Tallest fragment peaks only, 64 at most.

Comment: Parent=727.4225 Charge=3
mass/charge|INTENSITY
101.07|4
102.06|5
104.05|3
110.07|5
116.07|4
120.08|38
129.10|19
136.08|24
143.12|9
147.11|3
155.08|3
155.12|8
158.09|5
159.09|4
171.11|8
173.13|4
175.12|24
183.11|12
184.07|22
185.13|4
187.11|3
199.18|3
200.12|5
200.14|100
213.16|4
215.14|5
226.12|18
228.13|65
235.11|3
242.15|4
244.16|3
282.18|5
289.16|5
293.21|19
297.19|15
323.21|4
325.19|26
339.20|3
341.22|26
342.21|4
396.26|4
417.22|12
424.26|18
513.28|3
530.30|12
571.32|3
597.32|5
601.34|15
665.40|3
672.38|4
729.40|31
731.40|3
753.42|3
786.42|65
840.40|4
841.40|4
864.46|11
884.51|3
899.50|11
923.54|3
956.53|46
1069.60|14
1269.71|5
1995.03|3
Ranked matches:
1. NILPGAVVFSLLGLGGAALQNR, 99%
Molecular formula: C99H166N28O27; Monoisotopic mass: 2179.2477 Da; Share of listed intensity explained: 72%; Bond coverage: 15 of 21; Species: Neurospora crassa; Observed mass: 2179.246 Da; Order taken from the database: N1-I2, P4-V7, V8-F9, S10-L11
Annotated peaks:
m/z 101.07: Q immonium
m/z 120.08: F immonium
m/z 143.12: internal AV-CO
m/z 155.08: internal PG
m/z 158.09: y1-NH3+
m/z 171.11: internal AV
m/z 175.12: y1+
m/z 185.13: internal AL
m/z 200.14: a2+
m/z 226.12: internal PGA
m/z 228.13: b2+
m/z 235.11: internal FS
m/z 242.15: internal LQ
m/z 289.16: y2+
m/z 323.21: b3-H2O+
m/z 325.19: internal PGAV
m/z 339.20: internal LPGA
m/z 341.22: b3+
m/z 417.22: y3+
m/z 424.26: internal PGAVV
m/z 513.28: y4-NH3+
m/z 530.30: y4+
m/z 571.32: internal PGAVVF
m/z 601.34: y5+
m/z 665.40: b7+
m/z 672.38: y6+
m/z 729.40: y7+
m/z 786.42: y8+
m/z 899.50: y9+
m/z 956.53: y10+
m/z 1069.60: y11+
m/z 1269.71: y13+

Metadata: Organism: Neurospora crassa. Sample conditions: strain: FGSC 2489; genotype: wild type; medium: Vogel's salts, pre-grown on 2% sucrose; treatment: cellobiose; dose: 0.5%; time: 2 minute. Proteolysis: trypsin. MS/MS acquired on Q Exactive.